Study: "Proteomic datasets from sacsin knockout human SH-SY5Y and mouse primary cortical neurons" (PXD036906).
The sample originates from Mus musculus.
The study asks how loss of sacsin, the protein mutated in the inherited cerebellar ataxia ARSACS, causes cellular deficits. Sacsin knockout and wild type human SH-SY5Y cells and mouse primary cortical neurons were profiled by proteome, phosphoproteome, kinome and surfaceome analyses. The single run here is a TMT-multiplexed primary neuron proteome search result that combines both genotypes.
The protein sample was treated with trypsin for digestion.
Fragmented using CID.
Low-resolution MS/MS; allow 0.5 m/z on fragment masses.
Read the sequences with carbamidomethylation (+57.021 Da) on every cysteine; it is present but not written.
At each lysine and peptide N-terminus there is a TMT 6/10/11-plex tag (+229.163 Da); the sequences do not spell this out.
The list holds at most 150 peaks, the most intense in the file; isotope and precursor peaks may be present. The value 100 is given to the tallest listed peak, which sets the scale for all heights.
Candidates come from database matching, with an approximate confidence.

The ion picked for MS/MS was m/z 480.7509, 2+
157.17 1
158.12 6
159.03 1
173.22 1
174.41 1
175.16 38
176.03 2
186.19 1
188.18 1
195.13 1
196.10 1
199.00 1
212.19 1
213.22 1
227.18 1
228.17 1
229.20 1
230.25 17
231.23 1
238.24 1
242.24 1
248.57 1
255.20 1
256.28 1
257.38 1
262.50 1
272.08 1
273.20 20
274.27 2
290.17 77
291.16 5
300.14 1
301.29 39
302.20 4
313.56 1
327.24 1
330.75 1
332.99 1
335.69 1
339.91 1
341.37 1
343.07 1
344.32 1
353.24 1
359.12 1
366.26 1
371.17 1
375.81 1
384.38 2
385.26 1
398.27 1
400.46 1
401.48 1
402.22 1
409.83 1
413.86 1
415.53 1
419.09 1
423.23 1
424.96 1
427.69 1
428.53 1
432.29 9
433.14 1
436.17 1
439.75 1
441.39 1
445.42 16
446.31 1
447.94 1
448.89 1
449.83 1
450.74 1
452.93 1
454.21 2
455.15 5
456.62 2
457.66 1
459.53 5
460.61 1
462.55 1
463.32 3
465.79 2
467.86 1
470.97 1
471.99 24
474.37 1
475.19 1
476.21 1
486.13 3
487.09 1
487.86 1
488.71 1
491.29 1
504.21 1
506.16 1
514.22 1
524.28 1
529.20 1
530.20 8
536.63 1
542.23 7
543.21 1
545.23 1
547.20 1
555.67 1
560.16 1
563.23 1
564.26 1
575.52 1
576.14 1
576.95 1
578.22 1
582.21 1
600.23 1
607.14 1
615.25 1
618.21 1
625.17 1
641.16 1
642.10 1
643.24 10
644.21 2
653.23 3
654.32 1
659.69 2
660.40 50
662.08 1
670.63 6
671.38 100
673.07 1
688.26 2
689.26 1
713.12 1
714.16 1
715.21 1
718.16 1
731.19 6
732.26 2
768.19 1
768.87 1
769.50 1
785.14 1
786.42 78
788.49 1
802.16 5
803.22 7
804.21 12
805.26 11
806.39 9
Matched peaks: 158.12 [y1-NH3+] | 175.16 [y1+] | 273.20 [a1+ or y2-NH3+] | 290.17 [y2+] | 301.29 [b1+] | 471.99 [parent-H2O++] | 542.23 [b4+] | 543.21 [b4+ isotope] | 643.24 [y6-NH3+] | 644.21 [y6-NH3+ isotope] | 653.23 [b5-H2O+] | 654.32 [b5-H2O+ isotope] | 660.40 [y6+] | 671.38 [b5+] | 786.42 [b6+]
Peptide: APGSEDR
Posterior probability: 99%
Runners-up: none
Calculated monoisotopic mass: 959.4875 Da
Precursor mass error: -0.3 ppm
Matched intensity: 68%
Bond coverage: 4 of 6
Observed mass: 959.487 Da